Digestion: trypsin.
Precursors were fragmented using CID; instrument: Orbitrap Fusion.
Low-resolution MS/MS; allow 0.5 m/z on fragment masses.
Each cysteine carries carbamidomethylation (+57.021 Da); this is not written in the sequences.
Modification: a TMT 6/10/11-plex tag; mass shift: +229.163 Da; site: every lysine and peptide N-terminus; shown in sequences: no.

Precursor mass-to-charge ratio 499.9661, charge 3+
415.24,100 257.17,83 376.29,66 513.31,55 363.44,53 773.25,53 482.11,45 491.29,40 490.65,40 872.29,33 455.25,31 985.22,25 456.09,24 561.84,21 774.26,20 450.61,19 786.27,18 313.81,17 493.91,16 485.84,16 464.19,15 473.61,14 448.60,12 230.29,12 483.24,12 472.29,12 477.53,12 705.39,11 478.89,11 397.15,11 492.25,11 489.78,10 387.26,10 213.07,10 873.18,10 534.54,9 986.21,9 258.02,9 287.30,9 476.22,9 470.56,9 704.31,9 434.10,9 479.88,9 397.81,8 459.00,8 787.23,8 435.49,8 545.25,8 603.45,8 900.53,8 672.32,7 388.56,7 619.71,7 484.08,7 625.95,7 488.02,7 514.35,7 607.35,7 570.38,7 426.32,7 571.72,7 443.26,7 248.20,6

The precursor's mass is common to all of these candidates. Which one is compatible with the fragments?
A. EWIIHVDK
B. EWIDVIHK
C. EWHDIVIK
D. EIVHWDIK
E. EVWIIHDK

Answer: B (EWIDVIHK). The matched b and y ions number 7 for A, 13 for B, 7 for C, 8 for D and 4 for E.

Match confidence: very strong
Peak identities: 257.17 (y_2²⁺) | 313.81 (y_3²⁺) | 363.44 (y_4²⁺) | 376.29 (y_1) | 387.26 (b_4²⁺) | 477.53 (y_6²⁺) | 513.31 (y_2) | 514.35 (y_2 M+1) | 545.25 (b_2) | 561.84 (b_7²⁺) | 570.38 (y_7²⁺) | 773.25 (b_4) | 774.26 (b_4 M+1) | 872.29 (b_5) | 873.18 (b_5 M+1)